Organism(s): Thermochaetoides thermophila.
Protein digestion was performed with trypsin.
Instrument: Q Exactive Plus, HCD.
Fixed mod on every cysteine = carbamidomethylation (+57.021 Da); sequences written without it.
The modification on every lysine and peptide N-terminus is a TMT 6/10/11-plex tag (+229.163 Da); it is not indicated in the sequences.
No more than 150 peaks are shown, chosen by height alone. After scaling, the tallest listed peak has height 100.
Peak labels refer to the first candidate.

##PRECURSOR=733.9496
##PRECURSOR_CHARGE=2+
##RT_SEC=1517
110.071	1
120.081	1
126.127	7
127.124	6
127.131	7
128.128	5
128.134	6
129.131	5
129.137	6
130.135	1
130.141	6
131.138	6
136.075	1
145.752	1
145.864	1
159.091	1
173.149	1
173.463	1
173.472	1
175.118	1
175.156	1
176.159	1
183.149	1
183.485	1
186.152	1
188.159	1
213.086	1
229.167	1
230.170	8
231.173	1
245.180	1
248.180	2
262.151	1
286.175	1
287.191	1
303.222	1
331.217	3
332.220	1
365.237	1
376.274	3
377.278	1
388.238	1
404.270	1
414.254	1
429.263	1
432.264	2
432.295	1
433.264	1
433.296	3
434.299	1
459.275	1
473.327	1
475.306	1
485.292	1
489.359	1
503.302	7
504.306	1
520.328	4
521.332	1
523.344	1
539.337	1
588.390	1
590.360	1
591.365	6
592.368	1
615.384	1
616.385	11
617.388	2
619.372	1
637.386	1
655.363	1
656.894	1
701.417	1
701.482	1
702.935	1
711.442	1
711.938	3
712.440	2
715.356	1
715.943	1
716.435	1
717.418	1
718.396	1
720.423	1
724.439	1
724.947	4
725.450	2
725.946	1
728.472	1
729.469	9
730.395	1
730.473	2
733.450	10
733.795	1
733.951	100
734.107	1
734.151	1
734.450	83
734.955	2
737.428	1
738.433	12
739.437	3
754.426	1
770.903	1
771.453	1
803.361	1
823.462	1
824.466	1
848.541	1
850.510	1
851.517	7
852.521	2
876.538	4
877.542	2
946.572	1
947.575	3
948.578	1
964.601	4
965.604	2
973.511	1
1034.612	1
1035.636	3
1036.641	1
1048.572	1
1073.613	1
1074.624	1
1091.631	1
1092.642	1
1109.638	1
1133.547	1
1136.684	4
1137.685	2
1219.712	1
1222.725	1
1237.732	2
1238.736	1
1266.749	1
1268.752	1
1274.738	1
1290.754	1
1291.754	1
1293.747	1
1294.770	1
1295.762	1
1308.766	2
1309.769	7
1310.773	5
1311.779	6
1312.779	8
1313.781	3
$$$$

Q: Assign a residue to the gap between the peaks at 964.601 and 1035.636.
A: A difference of 71.035 is observed; it matches alanine (A), residue mass 71.037.

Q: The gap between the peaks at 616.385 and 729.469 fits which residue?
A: The residue mass of leucine or isoleucine (L/I) is 113.084, which matches the gap of 113.084.

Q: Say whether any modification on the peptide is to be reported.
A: Negative.

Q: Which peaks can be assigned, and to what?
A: y1 +K 376.274, y2 +G 433.296, y3 +S 520.328, y4 +A 591.365, y5 +F 738.433, y6 +I 851.517, y7 +L 964.601, y8 +A 1035.636, y9 +T 1136.684, b1 +T 331.217, b2 +T 432.264, b3 +A 503.302, b4 +L 616.385, b5 +I 729.469, b6 +F 876.538, b7 +A 947.575, b8 +S 1034.612, b9 +G 1091.631, y5-H2O 720.423, b2-H2O 414.254, b3-H2O 485.292, b9-H2O 1073.613, a1 303.222, a2 404.270, a3 475.306, a4 588.390, a6 848.541, precursor-H2O++ 724.947, precursor++ 733.951, int. TAL 286.175, immonium F 120.081, whole tag 230.170, tag reporter 126.127, tag reporter 127.124, tag reporter 127.131, tag reporter 128.128, tag reporter 128.134, tag reporter 129.131, tag reporter 129.137, tag reporter 130.135, tag reporter 130.141, tag reporter 131.138, whole tag 13C 231.173, b1 13C 332.220, y1 13C 377.278, b2 13C 433.264, y2 13C 434.299, b3 13C 504.306, y3 13C 521.332, y4 13C 592.368, b4 13C 617.388, precursor-H2O++ 13C 725.450, precursor-H2O++ 13C2 725.946, b5 13C 730.473, precursor++ 13C 734.450, precursor++ 13C2 734.955, y5 13C 739.437, y6 13C 852.521, b6 13C 877.542, b7 13C 948.578, y7 13C 965.604, y8 13C 1036.641, b9-H2O 13C 1074.624, b9 13C 1092.642, y9 13C 1137.685

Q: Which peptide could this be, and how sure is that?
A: TTALIFASGK (prob. 99%)

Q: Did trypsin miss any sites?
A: None.

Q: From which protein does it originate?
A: Putative tata-box binding protein (CTHT_0042720, G0SAL6, Chaetomium thermophilum), residues 126 to 135.

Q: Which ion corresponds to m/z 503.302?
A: The ion b3 accounts for m/z 503.302: the first 3 residues (TTA), charge 1+.